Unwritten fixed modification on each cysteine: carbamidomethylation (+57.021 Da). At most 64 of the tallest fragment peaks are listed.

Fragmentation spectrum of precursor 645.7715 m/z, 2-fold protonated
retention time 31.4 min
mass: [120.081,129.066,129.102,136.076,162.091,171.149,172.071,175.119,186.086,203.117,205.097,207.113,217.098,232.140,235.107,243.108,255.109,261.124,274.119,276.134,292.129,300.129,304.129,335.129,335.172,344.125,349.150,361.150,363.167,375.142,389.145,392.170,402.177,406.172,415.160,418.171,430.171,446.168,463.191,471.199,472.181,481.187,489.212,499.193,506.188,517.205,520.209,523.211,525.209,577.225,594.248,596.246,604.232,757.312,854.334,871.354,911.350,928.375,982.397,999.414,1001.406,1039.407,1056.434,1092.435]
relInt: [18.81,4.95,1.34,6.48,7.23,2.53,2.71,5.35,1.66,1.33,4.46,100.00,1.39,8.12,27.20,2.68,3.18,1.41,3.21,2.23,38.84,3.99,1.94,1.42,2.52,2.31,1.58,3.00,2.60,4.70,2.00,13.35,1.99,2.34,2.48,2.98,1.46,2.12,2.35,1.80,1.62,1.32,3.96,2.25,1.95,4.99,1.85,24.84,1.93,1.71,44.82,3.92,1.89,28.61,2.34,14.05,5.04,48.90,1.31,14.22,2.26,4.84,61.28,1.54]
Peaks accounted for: 120.08 -> imm F; 129.07 -> int. GA; 136.08 -> imm Y; 172.07 -> int. GN; 175.12 -> y1; 186.09 -> int. GAG; 205.10 -> int. FG; 207.11 -> a2; 217.10 -> b2-H2O; 232.14 -> y2; 235.11 -> b2; 243.11 -> int. AGN; 274.12 -> b3-H2O; 276.13 -> int. FGA; 292.13 -> b3; 300.13 -> int. GAGN; 335.17 -> a4; 349.15 -> int. NYA; 363.17 -> b4; 375.14 -> y3-NH3; 392.17 -> y3; 402.18 -> b5-H2O; 406.17 -> int. AGNY; 506.19 -> y4-NH3; 517.21 -> b6-NH3; 520.21 -> y10-NH3++; 523.21 -> y4; 577.23 -> y5-NH3; 594.25 -> y5; 757.31 -> y6; 854.33 -> y7-NH3; 871.35 -> y7; 911.35 -> y8-NH3; 928.38 -> y8; 999.41 -> y9; 1039.41 -> y10-NH3; 1056.43 -> y10
Putative IDs:
1. SFGAGNYAMCGR - 99%
Matched intensity: 89% | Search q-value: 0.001 | Protein's organism: Legionella pneumophila | Precursor neutral mass: 1289.528 Da

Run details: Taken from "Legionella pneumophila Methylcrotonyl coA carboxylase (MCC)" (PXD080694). Organisms in this study: Legionella pneumophila subsp. pneumophila and Legionella pneumophila subsp. pneumophila str. Philadelphia 1. Conditions of this sample: strain: Philadelphia 1 (ATCC 33152); extract: StrepXT affinity purification, SDS-PAGE gel band. The protein sample was treated with trypsin for digestion. Tandem mass spectra were obtained on Orbitrap Exploris 240.